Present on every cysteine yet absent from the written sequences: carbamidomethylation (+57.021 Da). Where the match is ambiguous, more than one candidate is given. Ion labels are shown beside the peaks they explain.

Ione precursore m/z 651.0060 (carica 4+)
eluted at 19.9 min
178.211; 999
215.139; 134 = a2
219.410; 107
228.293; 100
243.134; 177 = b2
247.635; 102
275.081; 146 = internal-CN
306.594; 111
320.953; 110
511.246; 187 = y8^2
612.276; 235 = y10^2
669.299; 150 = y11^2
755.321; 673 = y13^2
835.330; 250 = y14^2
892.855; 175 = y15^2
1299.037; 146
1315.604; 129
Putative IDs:
1. LECNGENDCGDNSDERDCGRTK - probable
PTMs: only the fixed ones | Chemical formula: C95H153N35O45S3 | Matched intensity: 54% | Bonds covered: 7 of 21 | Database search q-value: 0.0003 | Measured neutral mass: 2599.995 Da | Residues whose order the peaks leave open: L1-E2, C3-N7, G10-D11, S13-D14, E15-K22

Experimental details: Sampled organism(s): Macaca mulatta. Sample conditions: material: depleted plasma; health: cortical injury of primary motor cortex; time: 14 days after injury (before second infusion). Proteins were proteolysed with trypsin. Tandem mass spectra were obtained on Orbitrap Fusion Lumos by means of HCD fragmentation.